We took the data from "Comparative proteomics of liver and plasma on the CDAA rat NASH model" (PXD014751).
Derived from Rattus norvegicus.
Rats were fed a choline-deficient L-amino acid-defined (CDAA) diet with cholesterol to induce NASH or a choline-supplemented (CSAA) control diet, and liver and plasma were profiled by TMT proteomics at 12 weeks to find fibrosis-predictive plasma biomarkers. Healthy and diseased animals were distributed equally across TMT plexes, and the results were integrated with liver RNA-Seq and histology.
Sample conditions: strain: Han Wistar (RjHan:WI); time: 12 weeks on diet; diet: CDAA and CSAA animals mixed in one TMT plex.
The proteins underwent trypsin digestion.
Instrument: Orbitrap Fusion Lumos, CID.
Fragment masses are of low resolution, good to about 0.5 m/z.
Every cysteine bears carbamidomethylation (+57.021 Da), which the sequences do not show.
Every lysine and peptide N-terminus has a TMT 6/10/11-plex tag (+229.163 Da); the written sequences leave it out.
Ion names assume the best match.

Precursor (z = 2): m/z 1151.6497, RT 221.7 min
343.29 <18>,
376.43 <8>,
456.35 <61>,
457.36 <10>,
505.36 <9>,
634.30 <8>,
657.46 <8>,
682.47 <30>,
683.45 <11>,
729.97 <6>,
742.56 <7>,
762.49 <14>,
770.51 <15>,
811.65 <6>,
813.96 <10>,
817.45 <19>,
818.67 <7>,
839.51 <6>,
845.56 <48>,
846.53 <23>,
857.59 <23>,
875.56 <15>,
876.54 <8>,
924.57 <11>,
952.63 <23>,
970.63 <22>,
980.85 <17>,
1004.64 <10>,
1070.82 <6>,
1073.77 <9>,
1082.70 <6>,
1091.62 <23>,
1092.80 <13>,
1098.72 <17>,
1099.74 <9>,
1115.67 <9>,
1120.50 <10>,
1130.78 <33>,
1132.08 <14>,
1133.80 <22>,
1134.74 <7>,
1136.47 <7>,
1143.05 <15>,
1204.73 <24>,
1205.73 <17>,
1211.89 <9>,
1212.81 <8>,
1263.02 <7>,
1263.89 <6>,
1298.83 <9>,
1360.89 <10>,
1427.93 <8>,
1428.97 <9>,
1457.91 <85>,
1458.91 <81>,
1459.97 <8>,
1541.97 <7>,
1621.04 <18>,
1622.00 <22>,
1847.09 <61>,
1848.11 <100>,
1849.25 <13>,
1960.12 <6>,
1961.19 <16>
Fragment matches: 1457.91 [y11], 1458.91 [y11 13C], 456.35 [b2], 1847.09 [y14], 845.56 [b5], 682.47 [b4], 1204.73 [y8], 1091.62 [y7], 846.53 [b5 13C], 857.59 [y5-H2O], 1622.00 [y12 13C], 1621.04 [y12], 343.29 [b1], 1205.73 [y8 13C], 1098.72 [b8], 980.85 [y15²⁺], 875.56 [y5], 762.49 [y4], 1092.80 [y7 13C], 924.57 [b6-H2O], 683.45 [b4 13C], 1360.89 [y10], 1004.64 [y6], 457.36 [b2 13C], 505.36 [y2], 1298.83 [b10], 1099.74 [b8 13C], 1211.89 [b9], 376.43 [y1], 1212.81 [b9 13C], 634.30 [y3], 1427.93 [b11], 876.54 [y5 13C], 1960.12 [y15], 1070.82 [a8]
Leading candidate: LLPEYPGVLSEIQEEK - 99%
Modifications: only the fixed ones; Theoretical neutral mass: 2301.2874 Da; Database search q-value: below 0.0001; Organism: Rattus norvegicus; Observed mass: 2301.285 Da; Residues whose order the peaks leave open: P3-E4, G7-V8